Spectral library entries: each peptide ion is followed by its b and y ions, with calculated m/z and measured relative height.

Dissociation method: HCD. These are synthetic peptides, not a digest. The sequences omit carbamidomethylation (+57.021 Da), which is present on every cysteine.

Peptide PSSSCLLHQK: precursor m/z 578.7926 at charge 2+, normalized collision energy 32
147.1128 : 37 y1; 185.0921 : 50 b2; 272.1241 : 10 b3; 275.1714 : 27 y2; 412.2303 : 56 y3; 486.7502 : 15 y8(2+);
505.7398 : 11 b9(2+); 525.3143 : 35 y4; 530.2662 : 24 y9(2+); 632.2708 : 10 b6; 745.3549 : 11 b7; 798.4291 : 25 y6;
882.4138 : 24 b8; 885.4611 : 22 y7; 972.4931 : 70 y8; 1059.5251 : 100 y9

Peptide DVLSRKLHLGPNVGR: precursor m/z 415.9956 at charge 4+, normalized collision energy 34
166.1080 : 5 y3(2+); 175.1190 : 31 y1; 215.1026 : 26 b2; 232.1404 : 95 y2; 271.6559 : 32 y5(2+); 300.1666 : 7 y6(2+);
328.1867 : 2 b3; 331.2088 : 41 y3; 356.7086 : 5 y7(2+); 373.8926 : 2 b10(3+); 445.2518 : 39 y4; 475.2825 : 20 b8(2+);
477.2806 : 57 b13(3+); 481.7802 : 1 y9(2+); 482.9599 : 100 y13(3+); 515.9827 : 4 y14(3+); 531.8246 : 4 b9(2+); 542.3045 : 27 y5;
545.8276 : 1 y10(2+); 560.3353 : 23 b10(2+); 599.3260 : 44 y6; 608.8617 : 3 b11(2+); 665.8831 : 14 b12(2+); 667.3942 : 4 y12(2+);
712.4100 : 13 y7

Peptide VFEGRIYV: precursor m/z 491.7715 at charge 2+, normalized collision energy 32
118.0863 : 15 y1; 247.1441 : 11 b2; 281.1496 : 10 y2; 442.2372 : 3 y7(2+); 589.3093 : 7 b5; 607.3562 : 36 y5;
702.3933 : 4 b6; 736.3988 : 100 y6; 865.4567 : 3 b7; 883.4672 : 52 y7

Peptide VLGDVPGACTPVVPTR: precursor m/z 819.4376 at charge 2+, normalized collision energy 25
213.1598 : 5 b2; 270.1812 : 1 b3; 373.2194 : 21 y3; 385.2082 : 24 b4; 472.2878 : 3 y4; 484.2766 : 23 b5;
577.8030 : 67 y11(2+); 581.3293 : 1 b6; 627.3372 : 8 y12(2+); 668.4090 : 9 y6; 709.3879 : 2 b8; 713.3614 : 2 y14(2+);
769.4567 : 4 y7; 769.9034 : 1 y15(2+); 929.4873 : 7 y8; 970.4662 : 2 b10; 1000.5244 : 2 y9; 1057.5459 : 7 y10;
1154.5986 : 100 y11; 1166.5874 : 1 b12; 1253.6671 : 3 y12; 1265.6559 : 6 b13; 1425.7155 : 5 y14

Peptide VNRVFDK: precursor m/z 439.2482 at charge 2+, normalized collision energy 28
147.1128 : 50 y1; 214.1186 : 3 b2; 262.1397 : 24 y2; 366.1954 : 3 b6(2+); 370.2197 : 15 b3; 389.7140 : 11 y6(2+);
409.2082 : 9 y3; 469.2881 : 15 b4; 508.2766 : 4 y4; 616.3566 : 34 b5; 664.3777 : 8 y5; 731.3835 : 100 b6;
778.4206 : 32 y6

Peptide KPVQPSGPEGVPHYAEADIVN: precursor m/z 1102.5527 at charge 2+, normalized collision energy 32
133.0608 : 2 y1; 226.1550 : 8 b2; 232.1292 : 2 y2; 325.2234 : 10 b3; 453.2820 : 15 b4; 489.2562 : 2 b10(2+);
550.3348 : 2 b5; 637.3668 : 3 b6; 655.8462 : 26 b13(2+); 694.3882 : 4 b7; 737.3779 : 22 b14(2+); 772.8964 : 16 b15(2+);
837.4177 : 24 b16(2+); 872.9363 : 13 b17(2+); 920.4836 : 5 b9; 930.4498 : 100 b18(2+); 940.4447 : 2 y18(2+); 977.5051 : 4 b10;
986.9918 : 28 b19(2+); 1036.5260 : 13 b20(2+); 1076.5735 : 58 b11; 1128.5320 : 17 y10; 1173.6262 : 3 b12; 1310.6852 : 7 b13;
1473.7485 : 4 b14; 1751.8235 : 5 y17

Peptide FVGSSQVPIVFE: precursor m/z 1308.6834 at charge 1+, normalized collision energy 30
247.1441 : 52 b2; 295.1288 : 12 y2; 304.1656 : 11 b3; 391.1976 : 14 b4; 394.1973 : 27 y3; 604.3341 : 100 y5;
606.2882 : 53 b6; 703.4025 : 9 y6; 705.3566 : 59 b7; 802.4094 : 12 b8; 915.4935 : 15 b9